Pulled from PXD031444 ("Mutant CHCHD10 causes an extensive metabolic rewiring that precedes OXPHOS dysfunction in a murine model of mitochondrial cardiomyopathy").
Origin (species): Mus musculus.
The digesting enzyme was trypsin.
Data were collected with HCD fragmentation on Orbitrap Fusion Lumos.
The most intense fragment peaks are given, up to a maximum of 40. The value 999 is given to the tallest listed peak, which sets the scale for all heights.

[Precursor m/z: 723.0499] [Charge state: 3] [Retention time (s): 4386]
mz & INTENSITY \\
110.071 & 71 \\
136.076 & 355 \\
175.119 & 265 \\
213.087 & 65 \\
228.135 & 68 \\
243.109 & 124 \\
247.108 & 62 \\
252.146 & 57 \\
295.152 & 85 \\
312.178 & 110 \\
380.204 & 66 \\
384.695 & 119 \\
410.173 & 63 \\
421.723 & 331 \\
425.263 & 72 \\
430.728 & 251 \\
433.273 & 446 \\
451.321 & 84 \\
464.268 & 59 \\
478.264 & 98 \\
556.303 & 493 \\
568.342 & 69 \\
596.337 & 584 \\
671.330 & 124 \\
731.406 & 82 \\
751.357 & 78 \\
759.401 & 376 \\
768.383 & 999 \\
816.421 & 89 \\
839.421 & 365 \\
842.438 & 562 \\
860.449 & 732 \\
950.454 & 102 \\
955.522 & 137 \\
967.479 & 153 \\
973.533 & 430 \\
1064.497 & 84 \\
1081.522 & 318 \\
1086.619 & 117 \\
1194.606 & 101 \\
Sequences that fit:
- [+304.2071]-QYYTLLNQAPDMLHR - 99%
PTMs: a TMTpro tag on the N-terminus
Share of listed intensity explained: 87%
Bond coverage: 14 of 14
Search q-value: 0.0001
Protein's organism: Mus musculus
Neutral mass: 2166.128 Da
Residues the ladder does not order: none
Interpreted peaks: y1 (175.119) | y2 (312.178) | y3 (425.263) | y4 (556.303) | y5 (671.330) | y6 (768.383) | y6(2+) (384.695) | y7 (839.421) | y8 (967.479) | y9 (1081.522) | y10 (1194.606) | b1 (433.273) | b2 (596.337) | b3 (759.401) | b4 (860.449) | b5 (973.533) | b6 (1086.619) | y2-NH3 (295.152) | y6-NH3 (751.357) | y8-NH3 (950.454) | y9-NH3 (1064.497) | b4-H2O (842.438) | b5-H2O (955.522) | a2 (568.342) | a3 (731.406) | internal-PD (213.087) | internal-LN (228.135) | internal-NQ (243.109) | imm(H) (110.071) | imm(Y) (136.076)